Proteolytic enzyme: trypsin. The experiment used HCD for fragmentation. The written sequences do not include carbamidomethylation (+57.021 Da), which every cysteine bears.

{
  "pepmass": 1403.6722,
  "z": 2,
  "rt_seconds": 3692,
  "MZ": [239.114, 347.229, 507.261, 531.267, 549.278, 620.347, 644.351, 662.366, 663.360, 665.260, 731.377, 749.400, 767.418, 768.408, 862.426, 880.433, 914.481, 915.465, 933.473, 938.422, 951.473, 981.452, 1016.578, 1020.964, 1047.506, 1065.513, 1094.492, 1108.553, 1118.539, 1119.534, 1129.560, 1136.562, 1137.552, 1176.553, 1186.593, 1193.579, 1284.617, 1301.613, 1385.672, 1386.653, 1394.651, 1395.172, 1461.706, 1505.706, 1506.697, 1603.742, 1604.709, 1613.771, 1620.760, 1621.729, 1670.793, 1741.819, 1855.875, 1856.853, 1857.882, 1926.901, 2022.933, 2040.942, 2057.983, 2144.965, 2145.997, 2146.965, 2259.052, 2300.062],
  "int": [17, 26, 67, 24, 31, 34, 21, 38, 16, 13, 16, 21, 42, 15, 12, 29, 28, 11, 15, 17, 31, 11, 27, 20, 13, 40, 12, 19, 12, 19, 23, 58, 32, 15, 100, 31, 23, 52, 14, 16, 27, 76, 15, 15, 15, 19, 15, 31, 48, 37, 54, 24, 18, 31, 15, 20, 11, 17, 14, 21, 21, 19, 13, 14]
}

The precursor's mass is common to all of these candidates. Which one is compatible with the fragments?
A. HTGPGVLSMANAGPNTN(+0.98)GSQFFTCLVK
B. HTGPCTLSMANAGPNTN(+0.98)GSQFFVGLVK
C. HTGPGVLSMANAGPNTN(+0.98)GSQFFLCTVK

Choice C, HTGPGVLSMANAGPNTN(+0.98)GSQFFLCTVK.

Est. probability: 98%
What each peak is:
ion	m/z
y3	347.229
y4	507.261
y5	620.347
y6	767.418
y7	914.481
y9	1129.560
y10	1186.593
y11	1301.613
y14	1613.771
y15	1670.793
y16	1741.819
y17	1855.875
y18	1926.901
y20	2144.965
y25++	1284.617
b2	239.114
b6	549.278
b7	662.366
b8	749.400
b9	880.433
b10	951.473
b11	1065.513
b12	1136.562
b13	1193.579
b16	1505.706
b17	1620.760
b23	2300.062
y19-NH3	2040.942
y19-NH3++	1020.964
b6-H2O	531.267
b7-H2O	644.351
b8-H2O	731.377
b9-H2O	862.426
b10-H2O	933.473
b11-H2O	1047.506
b12-H2O	1118.539
b12-NH3	1119.534
b13-NH3	1176.553
b15-H2O	1386.653
b17-NH3	1603.742
b20-NH3++	938.422
b21-NH3	2022.933
a12	1108.553
parent-H2O++	1394.651
parent-NH3++	1395.172
b16 13C	1506.697